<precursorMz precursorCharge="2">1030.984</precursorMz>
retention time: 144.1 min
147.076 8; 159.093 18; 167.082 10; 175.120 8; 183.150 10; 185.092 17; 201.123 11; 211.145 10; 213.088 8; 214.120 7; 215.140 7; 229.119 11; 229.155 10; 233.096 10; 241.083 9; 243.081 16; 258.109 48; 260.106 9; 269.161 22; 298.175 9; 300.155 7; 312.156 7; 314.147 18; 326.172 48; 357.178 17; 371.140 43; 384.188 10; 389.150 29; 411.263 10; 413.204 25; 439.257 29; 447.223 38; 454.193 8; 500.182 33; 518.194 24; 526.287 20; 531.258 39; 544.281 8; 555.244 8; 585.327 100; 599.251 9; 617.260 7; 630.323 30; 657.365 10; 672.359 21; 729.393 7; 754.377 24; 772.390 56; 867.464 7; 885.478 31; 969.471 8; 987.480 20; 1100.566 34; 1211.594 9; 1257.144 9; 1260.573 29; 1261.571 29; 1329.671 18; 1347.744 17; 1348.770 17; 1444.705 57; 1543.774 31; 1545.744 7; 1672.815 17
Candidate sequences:
* EMQEVDTQLEEVVFDHL	99%
Elemental formula: C89H137N21O33S | Explained intensity: 49% | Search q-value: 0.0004 | Protein: Mitochondrial-processing peptidase subunit beta (NEMVEDRAFT_v1g168160, A7S9Y6) | Taxon: Nematostella vectensis | Measured neutral mass: 2059.953 Da
Ion assignments:
147.076 8 = ?; 159.093 18 = ?; 167.082 10 = ?; 175.120 8 = ?; 183.150 10 = ?; 185.092 17 = ?; 201.123 11 = int. EV-CO; 211.145 10 = ?; 213.088 8 = ?; 214.120 7 = ?; 215.140 7 = ?; 229.119 11 = int. EV; 229.155 10 = ?; 233.096 10 = a2; 241.083 9 = ?; 243.081 16 = b2-H2O; 258.109 48 = int. QE; 260.106 9 = int. MQ; 269.161 22 = y2; 298.175 9 = ?; 300.155 7 = ?; 312.156 7 = ?; 314.147 18 = ?; 326.172 48 = ?; 357.178 17 = int. QEV; 371.140 43 = b3-H2O; 384.188 10 = y3; 389.150 29 = b3; 411.263 10 = ?; 413.204 25 = ?; 439.257 29 = ?; 447.223 38 = ?; 454.193 8 = ?; 500.182 33 = b4-H2O; 518.194 24 = b4; 526.287 20 = ?; 531.258 39 = y4; 544.281 8 = ?; 555.244 8 = ?; 585.327 100 = ?; 599.251 9 = b5-H2O; 617.260 7 = b5; 630.323 30 = y5; 657.365 10 = ?; 672.359 21 = ?; 729.393 7 = y6; 754.377 24 = ?; 772.390 56 = y13^2; 867.464 7 = ?; 885.478 31 = ?; 969.471 8 = y8-H2O; 987.480 20 = y8; 1100.566 34 = y9; 1211.594 9 = y10-NH3; 1257.144 9 = ?; 1260.573 29 = ?; 1261.571 29 = ?; 1329.671 18 = y11; 1347.744 17 = ?; 1348.770 17 = ?; 1444.705 57 = y12; 1543.774 31 = y13; 1545.744 7 = ?; 1672.815 17 = y14

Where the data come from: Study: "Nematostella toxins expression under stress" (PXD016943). The sample was sourced from Nematostella vectensis. Conditions of this sample: material: whole polyps (3 females pooled); strain: North Carolina population; treatment: control (20 °C, normal conditions). The protease used was trypsin. The spectra come from Q Exactive, and fragmentation was by HCD.